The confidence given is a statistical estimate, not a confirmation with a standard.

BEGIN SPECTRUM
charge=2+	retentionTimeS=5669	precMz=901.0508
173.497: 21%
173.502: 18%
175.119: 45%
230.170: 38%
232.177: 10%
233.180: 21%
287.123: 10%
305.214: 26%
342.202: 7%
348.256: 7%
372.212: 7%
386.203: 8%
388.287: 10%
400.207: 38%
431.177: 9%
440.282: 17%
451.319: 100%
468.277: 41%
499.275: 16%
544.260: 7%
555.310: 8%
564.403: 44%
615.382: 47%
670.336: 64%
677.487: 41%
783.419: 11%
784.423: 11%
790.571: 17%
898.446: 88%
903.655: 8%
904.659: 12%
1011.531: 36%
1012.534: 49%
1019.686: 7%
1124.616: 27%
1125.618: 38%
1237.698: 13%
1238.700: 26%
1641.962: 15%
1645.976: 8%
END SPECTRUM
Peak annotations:
305.214 tag ion
342.202 internal IDI
431.177 internal SDID
440.282 a1
451.319 y1
468.277 b1
555.310 b2
564.403 y2
615.382 y8-NH3++
670.336 b3
677.487 y3
783.419 b4
790.571 y4
898.446 b5
903.655 y5
1011.531 b6
1124.616 b7
1237.698 b8
Call: (tmtpro)-YSDIDIILLK(tmtpro) (prob. 99%)
Elemental formula: C72[13C]14H143N13[15N]4O23
Monoisotopic mass: 1800.0894 Da
Error: -1.3 ppm
Explained intensity: 59%
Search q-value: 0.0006
From protein: Transportin-1 (Tnpo1, F1LQP9)
Taxon: Rattus norvegicus
Order not fixed by the main ion series: none

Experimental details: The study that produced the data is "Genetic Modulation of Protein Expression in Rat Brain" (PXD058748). Sampled organism(s): Rattus norvegicus. The sample: material: whole brain. Digestion was done with trypsin. Instrument = Orbitrap Fusion; fragmentation = HCD.